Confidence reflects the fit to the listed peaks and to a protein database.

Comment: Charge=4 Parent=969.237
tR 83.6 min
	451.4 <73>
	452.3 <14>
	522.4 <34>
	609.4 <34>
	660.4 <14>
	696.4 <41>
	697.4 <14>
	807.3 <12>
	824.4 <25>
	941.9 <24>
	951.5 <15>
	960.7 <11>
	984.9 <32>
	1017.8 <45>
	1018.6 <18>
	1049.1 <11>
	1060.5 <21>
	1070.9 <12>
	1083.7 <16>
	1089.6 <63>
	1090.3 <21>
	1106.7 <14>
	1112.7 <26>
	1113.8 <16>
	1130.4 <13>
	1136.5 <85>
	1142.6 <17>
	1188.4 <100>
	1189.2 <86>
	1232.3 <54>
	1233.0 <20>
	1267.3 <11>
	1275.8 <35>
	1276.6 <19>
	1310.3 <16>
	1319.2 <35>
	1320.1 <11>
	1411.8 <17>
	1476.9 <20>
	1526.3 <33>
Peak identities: y1 +K(tmtpro) = 451.4, y2 +A = 522.4, y3 +S = 609.4, y4 +S = 696.4, y5 +Q = 824.4, y11 = 1411.8, b17²⁺ = 1188.4, b18²⁺ +S = 1232.3, b19²⁺ +S = 1275.8, b20²⁺ +S = 1319.2, b20-H2O²⁺ = 1310.3, y1 isotope = 452.3, y4 isotope = 697.4
Call: (tmtpro)-DIEN(deam)QYETQITQIEHEVSSSGQEVQSSAK(tmtpro)
Certainty: very low
Competing matches: (tmtpro)-DIENQYETQITQIEHEVSSSGQEVQSSAK(tmtpro) via the M+1 peak (very low); (tmtpro)-DIENQYETQ(deam)ITQIEHEVSSSGQEVQSSAK(tmtpro) (very low); (tmtpro)-DIENQYETQITQ(deam)IEHEVSSSGQEVQSSAK(tmtpro) (very low)
Neutral mass: 3872.919 Da

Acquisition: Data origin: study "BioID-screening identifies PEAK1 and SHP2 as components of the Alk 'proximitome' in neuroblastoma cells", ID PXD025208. The sample was sourced from Homo sapiens. Sample details: strain: neuroblastoma cell line expressing inducible ALK-BirA*; material: cells; extract: streptavidin pull-down of biotinylated proteins. The digestion used trypsin. Run on Orbitrap Fusion Lumos, fragmented with CID. Fragment tolerance: 0.5 m/z.